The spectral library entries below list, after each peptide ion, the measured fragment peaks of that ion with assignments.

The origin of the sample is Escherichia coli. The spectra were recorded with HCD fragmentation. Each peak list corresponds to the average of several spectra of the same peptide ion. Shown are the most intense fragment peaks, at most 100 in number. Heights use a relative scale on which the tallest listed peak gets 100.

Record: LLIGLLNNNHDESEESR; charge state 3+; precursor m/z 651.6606
(101.071 10) (102.055 11)(Imm-E)
(104.053 26) (110.072 18)(Imm-H)
(120.081 34) (129.102 38)
(130.086 10) (136.076 22)
(141.066 3) (141.102 7)
(143.118 16) (147.113 14)
(155.082 4) (155.117 3)
(157.134 14) (158.093 4)(y1-NH3)
(159.092 6) (169.097 7)
(171.076 3) (173.129 8)
(175.119 29)(y1) (183.113 7)
(183.149 9) (185.092 7)
(185.129 10) (185.165 5)
(187.071 16) (187.144 5)
(197.129 10) (199.072 3)
(199.108 4) (199.180 100)(a2)
(200.139 17)(LN-CO internal) (201.123 10)
(207.113 6) (212.104 4)
(215.139 6) (225.124 5)
(227.175 59)(b2) (228.135 14)(LN internal)
(229.118 9) (239.175 7)
(240.134 7) (243.135 4)
(244.166 5) (249.124 9)
(259.092 4)(EE internal) (260.197 4)
(262.151 26)(y2) (263.139 3)
(272.173 11) (277.155 5)
(288.203 13) (294.181 16)
(339.202 3) (340.188 6)
(369.177 4) (369.286 5)
(391.194 8)(y3) (468.243 5)
(470.237 4) (607.267 11)(y5)
(642.833 4) (657.251 5)(y11-NH3++)
(665.764 18)(y11++) (713.796 9)(y12-NH3++)
(722.306 20)(y12++) (736.312 12)(y6)
(761.381 3) (778.851 10)(y13++)
(798.355 3)(y14-H2O++) (798.849 12)(y14-NH3++)
(799.347 20)(y14-NH3++ iso1) (807.361 36)(y14++)
(848.429 5) (851.339 15)(y7)
(855.392 10)(y15-NH3++) (855.890 16)(y15-NH3++ iso1)
(858.464 7) (863.902 21)(y15++)
(864.404 38)(y15++ iso1) (988.396 14)(y8)
(1102.436 8)(y9) (1216.478 11)(y10)
(1330.520 14)(y11)
Posterior probability: 0.99

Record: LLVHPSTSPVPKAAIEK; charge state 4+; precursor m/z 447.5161
(129.066 8) (129.102 100)(y1-H2O)
(130.087 17)(y1-NH3) (136.076 58)
(143.118 90) (147.113 30)(y1)
(149.023 6) (157.134 11)
(158.093 4) (165.102 10)
(166.061 11) (167.056 5)
(169.133 7) (171.113 17)
(173.055 5) (173.129 8)
(175.119 31) (183.113 8)
(185.128 6) (185.165 13)
(186.123 6)(y3-H2O++) (187.145 11)
(191.117 7) (199.181 19)(a2)
(200.139 5) (201.123 6)
(204.135 12) (207.112 6)
(209.140 5) (215.139 6)
(215.420 8) (215.447 7)
(220.109 6) (226.156 6)
(228.135 9) (233.165 4)
(234.145 5) (235.122 5)
(237.135 15) (244.093 4)
(249.160 33) (258.148 5)(y2-H2O)
(262.151 9) (276.158 8)(y2)
(277.154 8) (291.166 17)
(292.166 17) (308.106 9)
(343.016 6) (350.219 10)
(359.027 16) (361.026 51)
(373.720 5) (378.734 15)(y7++)
(402.200 11) (405.251 5)
(420.208 18) (429.278 7)
(431.086 7) (432.250 5)
(437.710 6) (438.252 8)
(450.798 5) (468.295 5)
(473.246 13) (474.242 5)
(487.940 6)(y14+++) (488.269 9)(y14+++ iso1)
(502.786 10) (503.286 14)
(522.307 5) (523.306 8)
(531.314 9)(y5) (533.292 8)
(548.826 5) (552.304 6)
(556.839 28) (559.319 10)
(584.317 12) (586.331 9)
(588.317 5) (600.818 6)
(605.352 5)(y12-H2O++) (613.864 6)
(614.360 10)(y12++) (616.367 28)
(634.340 11) (636.403 8)
(651.391 7) (659.412 7)(y6)
(662.878 16)(y13++) (704.380 6)
(709.439 5) (722.384 9)
(729.439 4) (756.465 21)(y7)
(763.381 11) (795.382 8)
(876.467 25) (952.590 6)(y9)
Posterior probability: 0.99

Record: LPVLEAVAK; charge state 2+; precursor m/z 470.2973
(120.080 1) (129.101 11)(y1-H2O)
(130.085 6)(y1-NH3) (147.111 13)(y1)
(169.132 57)(PV-CO internal) (183.147 22)(a2)
(185.163 4)(VL-CO internal) (197.127 31)(PV internal)
(199.180 28) (200.137 4)(y2-H2O)
(201.085 2)(EA internal) (201.121 1)(y2-NH3)
(211.142 22)(b2) (213.158 4)(VL internal)
(218.148 19)(y2) (227.101 2)
(243.132 4)(LE internal) (300.152 4)(EAV internal)
(310.210 14)(b3) (314.168 13)(LEA internal)
(317.216 11)(y3) (342.199 4)(VLE internal)
(356.160 4) (371.189 3)(EAVA internal)
(385.199 2) (385.243 4)
(388.252 18)(y4) (399.213 2)
(413.752 100)(y8++) (439.251 9)(PVLE internal)
(456.277 2) (484.274 5)
(499.281 2)(y5-H2O) (510.288 18)(PVLEA internal)
(512.302 4) (517.294 21)(y5)
(581.339 3) (583.339 2)
(609.355 9)(PVLEAV internal) (623.372 2)(b6)
(630.377 93)(y6) (680.390 4)
(729.444 59)(y7) (826.496 28)(y8)
Posterior probability: 0.99